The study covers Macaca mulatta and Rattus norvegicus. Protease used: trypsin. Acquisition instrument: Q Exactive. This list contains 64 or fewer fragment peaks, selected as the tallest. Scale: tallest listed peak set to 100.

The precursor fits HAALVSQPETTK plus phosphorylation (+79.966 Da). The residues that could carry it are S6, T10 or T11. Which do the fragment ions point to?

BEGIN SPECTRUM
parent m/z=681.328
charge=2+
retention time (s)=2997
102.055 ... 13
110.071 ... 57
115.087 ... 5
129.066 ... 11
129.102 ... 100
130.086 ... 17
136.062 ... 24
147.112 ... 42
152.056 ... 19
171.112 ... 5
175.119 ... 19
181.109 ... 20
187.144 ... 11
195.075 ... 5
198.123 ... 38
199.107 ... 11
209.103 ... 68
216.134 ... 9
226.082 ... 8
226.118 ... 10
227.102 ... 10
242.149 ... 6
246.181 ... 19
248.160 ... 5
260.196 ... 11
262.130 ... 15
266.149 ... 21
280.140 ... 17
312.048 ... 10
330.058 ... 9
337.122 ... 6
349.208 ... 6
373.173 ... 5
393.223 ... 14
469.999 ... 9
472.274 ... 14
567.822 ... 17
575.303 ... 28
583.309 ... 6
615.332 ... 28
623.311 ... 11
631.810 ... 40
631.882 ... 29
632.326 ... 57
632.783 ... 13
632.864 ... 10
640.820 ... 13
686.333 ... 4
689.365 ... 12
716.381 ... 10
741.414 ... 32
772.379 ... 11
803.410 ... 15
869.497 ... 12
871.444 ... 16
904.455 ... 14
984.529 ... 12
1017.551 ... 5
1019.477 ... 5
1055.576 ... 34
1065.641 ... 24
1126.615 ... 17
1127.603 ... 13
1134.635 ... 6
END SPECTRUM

Judged by y3 at 349.208 and y5 at 575.303, the fit is to S6 and not to T10. Supporting ion data: y2 at 248.160, y3 at 349.208 and y5 at 575.303. Fit: S6, not T11. The modification resides on S6; written in full, HAALVS(+79.97)QPETTK.

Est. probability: 99%
Ion assignments: {"y1": 147.112, "y2": 248.160, "y3": 349.208, "y5": 575.303, "b2": 209.103, "b3": 280.140, "b4": 393.223, "y1-H2O": 129.102, "y1-NH3": 130.086, "y6-NH3": 686.333, "y7-H3PO4": 772.379, "y8-H3PO4": 871.444, "y9-H3PO4": 984.529, "y10-H3PO4": 1055.576, "y11-H3PO4": 1126.615, "b3-H2O": 262.130, "b7-H3PO4": 689.365, "a2": 181.109, "imm(E)": 102.055, "imm(H)": 110.071}